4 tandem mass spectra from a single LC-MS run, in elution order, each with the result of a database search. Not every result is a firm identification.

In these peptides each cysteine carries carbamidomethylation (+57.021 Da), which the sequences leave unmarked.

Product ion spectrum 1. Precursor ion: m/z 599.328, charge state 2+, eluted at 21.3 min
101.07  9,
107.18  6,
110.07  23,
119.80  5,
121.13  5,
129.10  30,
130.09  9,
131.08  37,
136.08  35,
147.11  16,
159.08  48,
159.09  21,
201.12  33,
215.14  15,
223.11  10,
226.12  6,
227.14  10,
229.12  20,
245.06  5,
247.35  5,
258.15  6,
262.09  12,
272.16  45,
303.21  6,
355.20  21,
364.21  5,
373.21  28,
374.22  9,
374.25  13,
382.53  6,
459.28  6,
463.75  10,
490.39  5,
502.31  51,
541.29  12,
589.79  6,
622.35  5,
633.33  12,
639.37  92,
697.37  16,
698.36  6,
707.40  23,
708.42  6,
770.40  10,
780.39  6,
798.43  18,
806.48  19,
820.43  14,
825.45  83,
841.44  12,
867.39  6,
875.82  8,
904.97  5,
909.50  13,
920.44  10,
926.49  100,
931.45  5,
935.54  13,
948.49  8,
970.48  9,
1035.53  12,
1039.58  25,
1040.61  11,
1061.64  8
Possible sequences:
  SALTWHQARK, 99%
Modifications: none
Ions assigned:
imm. Q 101.07
imm. H 110.07
y(1)-H2O 129.10
y(1)-NH3 130.09
a(2) 131.08
y(1) 147.11
b(2) 159.08
imm. W 159.09
LT internal 215.14
b(3) 272.16
y(2) 303.21
b(4)-H2O 355.20
b(4) 373.21
y(3) 374.25
y(7)^2 463.75
y(4) 502.31
y(5) 639.37
y(6) 825.45
y(7) 926.49
y(8) 1039.58

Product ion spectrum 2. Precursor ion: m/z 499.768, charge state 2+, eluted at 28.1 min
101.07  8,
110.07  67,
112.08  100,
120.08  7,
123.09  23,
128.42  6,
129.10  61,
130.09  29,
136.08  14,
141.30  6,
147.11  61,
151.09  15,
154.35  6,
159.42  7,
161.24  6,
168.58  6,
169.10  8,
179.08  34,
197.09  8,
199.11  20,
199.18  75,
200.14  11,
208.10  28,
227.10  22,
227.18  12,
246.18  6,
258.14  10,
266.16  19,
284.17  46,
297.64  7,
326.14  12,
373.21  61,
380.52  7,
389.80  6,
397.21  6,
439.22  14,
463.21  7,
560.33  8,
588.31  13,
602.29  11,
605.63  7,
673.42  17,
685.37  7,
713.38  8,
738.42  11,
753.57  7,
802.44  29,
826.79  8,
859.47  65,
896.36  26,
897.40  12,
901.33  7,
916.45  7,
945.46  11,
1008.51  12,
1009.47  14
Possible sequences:
  [Acetyl]-PGELYIHK, 99%
Modifications: acetylation on the N-terminus
Ions assigned:
imm. H 110.07
a(1) 112.08
y(1)-H2O 129.10
y(1)-NH3 130.09
imm. Y 136.08
y(1) 147.11
a(2) 169.10
b(2)-H2O 179.08
b(2) 197.09
y(2)-H2O 266.16
y(2) 284.17
b(3) 326.14
b(4) 439.22
y(4) 560.33
b(5) 602.29
y(5) 673.42
y(6) 802.44
y(7) 859.47

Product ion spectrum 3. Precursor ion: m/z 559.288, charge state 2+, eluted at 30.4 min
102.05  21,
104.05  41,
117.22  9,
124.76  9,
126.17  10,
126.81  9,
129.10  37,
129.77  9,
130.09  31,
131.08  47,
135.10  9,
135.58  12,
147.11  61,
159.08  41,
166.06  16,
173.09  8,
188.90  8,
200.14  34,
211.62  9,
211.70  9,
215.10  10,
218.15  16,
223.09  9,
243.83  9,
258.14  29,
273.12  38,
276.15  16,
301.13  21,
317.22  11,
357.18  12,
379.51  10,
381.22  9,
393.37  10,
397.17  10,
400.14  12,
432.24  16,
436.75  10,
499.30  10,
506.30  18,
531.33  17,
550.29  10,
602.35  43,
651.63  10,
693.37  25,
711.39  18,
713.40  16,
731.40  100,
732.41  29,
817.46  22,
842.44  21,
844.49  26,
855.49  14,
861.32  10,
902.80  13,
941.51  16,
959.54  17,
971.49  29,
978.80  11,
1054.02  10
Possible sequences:
  SAN[Deamidated]IEAVDVAK, 65%
  SANIEAVDVAK with an M+1 precursor, 30%
Deamidation and a 13C precursor both add about 1 Da.
Ions assigned (top candidate):
imm. E 102.05
y(1)-H2O 129.10
y(1)-NH3 130.09
a(2) 131.08
y(1) 147.11
b(2) 159.08
y(2)-H2O 200.14
y(2) 218.15
y(3) 317.22
y(4) 432.24
parent-H2O^2 550.29
y(6) 602.35
y(7) 731.40

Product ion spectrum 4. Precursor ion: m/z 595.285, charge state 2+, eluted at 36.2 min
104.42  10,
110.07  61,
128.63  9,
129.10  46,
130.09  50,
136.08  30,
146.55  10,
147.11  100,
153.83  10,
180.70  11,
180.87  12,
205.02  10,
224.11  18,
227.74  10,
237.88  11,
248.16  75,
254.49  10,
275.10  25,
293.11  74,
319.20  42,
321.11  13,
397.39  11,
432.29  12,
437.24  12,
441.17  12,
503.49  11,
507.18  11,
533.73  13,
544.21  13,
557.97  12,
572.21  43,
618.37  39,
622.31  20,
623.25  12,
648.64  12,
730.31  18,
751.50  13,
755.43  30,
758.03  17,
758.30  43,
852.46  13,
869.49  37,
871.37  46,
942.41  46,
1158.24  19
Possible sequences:
  [Acetyl]-DYNHWLATK, 99%
Modifications: acetylation on the N-terminus
Ions assigned:
imm. H 110.07
y(1)-H2O 129.10
y(1)-NH3 130.09
imm. Y 136.08
y(1) 147.11
y(2) 248.16
a(2) 293.11
y(3) 319.20
b(2) 321.11
y(4) 432.29
a(4) 544.21
b(4) 572.21
y(5) 618.37
b(5) 758.30
b(6) 871.37
b(7) 942.41

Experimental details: The origin of the sample is Homo sapiens. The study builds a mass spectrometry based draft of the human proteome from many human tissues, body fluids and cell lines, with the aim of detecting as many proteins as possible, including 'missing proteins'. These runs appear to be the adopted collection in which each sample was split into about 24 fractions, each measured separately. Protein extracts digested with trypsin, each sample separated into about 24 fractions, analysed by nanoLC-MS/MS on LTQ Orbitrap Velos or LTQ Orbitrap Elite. Proteins were subjected to digestion with trypsin. Dissociation method: HCD.